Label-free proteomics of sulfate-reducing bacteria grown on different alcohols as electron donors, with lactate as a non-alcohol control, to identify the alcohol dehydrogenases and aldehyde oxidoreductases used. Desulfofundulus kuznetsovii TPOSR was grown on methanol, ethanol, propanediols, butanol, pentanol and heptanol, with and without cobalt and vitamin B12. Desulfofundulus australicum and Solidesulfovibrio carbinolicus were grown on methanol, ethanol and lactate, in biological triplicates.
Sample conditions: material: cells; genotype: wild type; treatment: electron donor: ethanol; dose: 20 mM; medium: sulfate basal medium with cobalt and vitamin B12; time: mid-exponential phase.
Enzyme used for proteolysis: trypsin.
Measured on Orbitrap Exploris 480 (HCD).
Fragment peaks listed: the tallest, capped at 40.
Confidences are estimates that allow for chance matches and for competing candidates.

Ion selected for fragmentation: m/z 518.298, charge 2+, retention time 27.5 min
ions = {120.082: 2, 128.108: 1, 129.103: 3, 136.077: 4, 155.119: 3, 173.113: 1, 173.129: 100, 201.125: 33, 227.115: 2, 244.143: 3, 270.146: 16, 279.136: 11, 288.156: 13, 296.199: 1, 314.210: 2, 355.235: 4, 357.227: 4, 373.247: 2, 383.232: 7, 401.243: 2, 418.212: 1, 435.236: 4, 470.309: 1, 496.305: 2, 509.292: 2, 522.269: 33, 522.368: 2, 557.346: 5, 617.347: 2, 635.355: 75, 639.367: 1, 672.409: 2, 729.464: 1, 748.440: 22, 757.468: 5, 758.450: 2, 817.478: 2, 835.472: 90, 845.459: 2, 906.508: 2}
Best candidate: SLSILSRPY
Confidence in the match: 99%
Modifications: none
Elemental formula: C47H78N12O14
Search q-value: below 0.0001
Observed mass: 1034.581 Da
Fragment ions: {"Imm-Y": 136.077, "a(2)": 173.129, "b(2)": 201.125, "int(SR)": 244.143, "b(3)-H2O": 270.146, "y(2)": 279.136, "b(3)": 288.156, "int(LSI-H2O)": 296.199, "int(LSI)": 314.210, "int(LSR)": 357.227, "a(4)": 373.247, "b(4)-H2O": 383.232, "b(4)": 401.243, "y(3)-NH3": 418.212, "y(3)": 435.236, "int(ILSR)": 470.309, "precursor-H2O²⁺": 509.292, "y(4)": 522.269, "y(5)-H2O": 617.347, "y(5)": 635.355, "a(7)": 729.464, "y(6)": 748.440, "b(7)": 757.468, "y(7)": 835.472}